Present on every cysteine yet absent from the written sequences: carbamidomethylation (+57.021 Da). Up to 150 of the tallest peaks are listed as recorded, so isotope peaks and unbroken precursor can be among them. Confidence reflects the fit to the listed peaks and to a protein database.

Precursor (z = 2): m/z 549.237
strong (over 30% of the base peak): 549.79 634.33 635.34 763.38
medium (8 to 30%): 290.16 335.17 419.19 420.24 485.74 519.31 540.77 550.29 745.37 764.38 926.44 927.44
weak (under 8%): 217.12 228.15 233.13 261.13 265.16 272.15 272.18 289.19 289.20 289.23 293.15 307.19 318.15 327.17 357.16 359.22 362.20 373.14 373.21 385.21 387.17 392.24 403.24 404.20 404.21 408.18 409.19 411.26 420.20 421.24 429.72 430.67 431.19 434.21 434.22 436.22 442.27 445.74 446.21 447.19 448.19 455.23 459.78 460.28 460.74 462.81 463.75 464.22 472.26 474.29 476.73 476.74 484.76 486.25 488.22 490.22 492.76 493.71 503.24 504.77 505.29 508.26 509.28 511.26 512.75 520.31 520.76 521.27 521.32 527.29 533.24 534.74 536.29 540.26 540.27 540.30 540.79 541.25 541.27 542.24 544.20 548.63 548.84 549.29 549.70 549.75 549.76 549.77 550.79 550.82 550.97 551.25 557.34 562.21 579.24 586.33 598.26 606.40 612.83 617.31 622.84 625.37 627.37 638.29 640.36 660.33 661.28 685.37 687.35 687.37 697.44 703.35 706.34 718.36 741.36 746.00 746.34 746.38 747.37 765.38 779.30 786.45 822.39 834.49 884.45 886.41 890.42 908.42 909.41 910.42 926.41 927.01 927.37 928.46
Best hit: GNYEDVMNR
Estimated confidence: 0.99
Molecular formula: C44H68N14O17S
Monoisotopic mass: 1096.4608 Da
Intensity explained: 45%
Cleavages seen: 6 of 8
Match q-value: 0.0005
Source protein: Bile pigment transporter 1 (BPT1, P14772)
Residues: 853-861
Protein's organism: Saccharomyces cerevisiae
Precursor neutral mass: 1096.459 Da
Termini: one end was not made by the enzyme
Order not shown by the fragments: G1-N2, N8-R9
Fragment assignments:
272.18,y2-NH3
289.20,y2
318.15,b3-NH3
335.17,b3
420.24,y3
421.24,y3 iso1
446.21,b4-H2O
447.19,b4-NH3
464.22,b4
519.31,y4
520.31,y4 iso1
562.21,b5-NH3
579.24,b5
634.33,y5
635.34,y5 iso1
661.28,b6-NH3
745.37,y6-H2O
763.38,y6
764.38,y6 iso1
926.44,y7

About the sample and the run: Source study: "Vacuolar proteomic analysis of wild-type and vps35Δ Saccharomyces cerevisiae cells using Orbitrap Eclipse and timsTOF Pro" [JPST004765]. Sampled organism(s): Saccharomyces cerevisiae. Conditions of this sample: strain: BY4741; material: isolated vacuoles; genotype: vps35 deletion; time: stationary phase. The digest was prepared with trypsin. Fragments were measured at unit resolution, so match them within 0.5 m/z.